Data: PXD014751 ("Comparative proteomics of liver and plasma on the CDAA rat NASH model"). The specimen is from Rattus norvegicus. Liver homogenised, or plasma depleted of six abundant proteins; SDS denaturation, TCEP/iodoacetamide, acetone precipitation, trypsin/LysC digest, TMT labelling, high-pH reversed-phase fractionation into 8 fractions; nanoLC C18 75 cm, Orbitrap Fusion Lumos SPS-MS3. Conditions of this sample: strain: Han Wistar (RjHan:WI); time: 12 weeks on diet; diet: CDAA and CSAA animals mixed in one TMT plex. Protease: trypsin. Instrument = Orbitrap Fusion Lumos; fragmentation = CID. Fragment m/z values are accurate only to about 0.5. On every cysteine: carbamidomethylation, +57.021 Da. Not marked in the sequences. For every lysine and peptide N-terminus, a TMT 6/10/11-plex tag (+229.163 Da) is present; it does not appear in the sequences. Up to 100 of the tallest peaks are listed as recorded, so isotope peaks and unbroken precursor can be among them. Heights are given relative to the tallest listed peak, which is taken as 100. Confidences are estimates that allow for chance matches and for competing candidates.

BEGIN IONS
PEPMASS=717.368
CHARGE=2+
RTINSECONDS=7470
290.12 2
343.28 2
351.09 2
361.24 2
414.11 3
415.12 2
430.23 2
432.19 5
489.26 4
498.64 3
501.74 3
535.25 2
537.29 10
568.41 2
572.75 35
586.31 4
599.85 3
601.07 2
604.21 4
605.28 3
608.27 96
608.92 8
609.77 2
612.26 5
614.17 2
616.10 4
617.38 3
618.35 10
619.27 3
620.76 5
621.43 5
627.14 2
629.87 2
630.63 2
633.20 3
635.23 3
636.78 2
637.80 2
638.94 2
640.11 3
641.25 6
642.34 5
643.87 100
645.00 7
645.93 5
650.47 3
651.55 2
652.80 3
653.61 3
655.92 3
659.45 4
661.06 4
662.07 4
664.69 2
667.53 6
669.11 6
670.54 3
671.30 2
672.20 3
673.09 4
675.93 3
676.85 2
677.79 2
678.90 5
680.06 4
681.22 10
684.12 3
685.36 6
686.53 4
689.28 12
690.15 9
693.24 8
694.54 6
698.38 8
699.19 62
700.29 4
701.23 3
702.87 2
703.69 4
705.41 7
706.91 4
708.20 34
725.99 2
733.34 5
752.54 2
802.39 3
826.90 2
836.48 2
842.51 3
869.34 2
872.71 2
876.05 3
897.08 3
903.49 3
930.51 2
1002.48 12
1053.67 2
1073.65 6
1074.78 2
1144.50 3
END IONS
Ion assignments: 290.12 [y3] | 361.24 [y4] | 432.19 [y5] | 802.39 [b6] | 1002.48 [b8] | 1073.65 [b9] | 1144.50 [b10] | 685.36 [y8-H2O] | 708.20 [precursor-H2O++] | 1074.78 [b9 isotope]
Likeliest peptide: EATEAATVAAAAE
How sure: good
Modifications: only the fixed ones | Calculated mass: 1432.7248 Da | Intensity explained: 11% | Bond coverage: 4 of 12 | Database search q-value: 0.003 | Source protein: Synaptic vesicle membrane protein VAT-1 homolog (Vat1, Q3MIE4) | Location: 6-18 | Organism: Rattus norvegicus | Precursor neutral mass: 1432.721 Da | Termini: one end was not made by the enzyme | Order taken from the database: E1-A6, T7-V8, A11-E13